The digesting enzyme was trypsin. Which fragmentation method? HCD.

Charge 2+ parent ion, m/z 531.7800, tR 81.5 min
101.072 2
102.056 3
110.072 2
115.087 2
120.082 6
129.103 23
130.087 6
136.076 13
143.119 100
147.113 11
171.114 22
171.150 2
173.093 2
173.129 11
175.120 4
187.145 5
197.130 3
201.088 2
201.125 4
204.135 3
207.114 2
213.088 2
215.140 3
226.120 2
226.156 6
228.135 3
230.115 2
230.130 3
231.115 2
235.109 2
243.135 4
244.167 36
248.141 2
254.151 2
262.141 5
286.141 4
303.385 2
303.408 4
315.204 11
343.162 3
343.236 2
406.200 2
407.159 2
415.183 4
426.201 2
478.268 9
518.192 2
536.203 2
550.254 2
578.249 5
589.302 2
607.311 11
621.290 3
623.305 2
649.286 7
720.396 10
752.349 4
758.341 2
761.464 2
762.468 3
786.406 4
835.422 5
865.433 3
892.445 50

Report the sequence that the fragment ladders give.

In neutral form, the 2+ precursor at m/z 531.7800 has a mass of 1061.545 Da.

The y series is read from the C-terminus and starts from water plus a proton (19.018):
y1 147.113: +128.095 = K
y2 244.167: +97.054 = P
y3 315.204: +71.037 = A
y4 478.268: +163.064 = Y
y5 607.311: +129.043 = E
y6 720.396: +113.085 = L/I
y7 835.422: +115.026 = D
y8 892.445: +57.023 = G
The whole peptide (MH+) lies 170.11 above the last y ion, matching possibly A + V, or G + L/I (order not shown)

For the b series, read from the N-terminus and start from a proton (1.007):
b2 171.114: +170.107 = possibly A + V, or G + L/I (order not shown)
b3 228.135: +57.021 = G
b4 343.162: +115.027 = D

These steps get as far as [170.107 Da]GDLEYAPK, leaving the gaps open. Each L may be isoleucine.

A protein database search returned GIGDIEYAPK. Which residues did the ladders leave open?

- GI: calculated 170.106, observed 170.107
Whole peptide: calculated 1061.539 Da, measured 1061.545.

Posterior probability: 99%
Identified fragments: 102.06 [immonium E], 129.10 [y1-H2O], 130.09 [y1-NH3], 136.08 [immonium Y], 143.12 [a2], 147.11 [y1], 171.11 [b2], 207.11 [int YA-CO], 215.14 [int IE-CO], 226.16 [y2-H2O], 228.14 [b3], 235.11 [int YA], 243.14 [int IE], 244.17 [y2], 286.14 [int IGD], 315.20 [y3], 343.16 [b4], 406.20 [int IEY], 415.18 [int GDIE], 478.27 [y4], 589.30 [y5-H2O], 607.31 [y5], 720.40 [y6], 835.42 [y7], 892.45 [y8]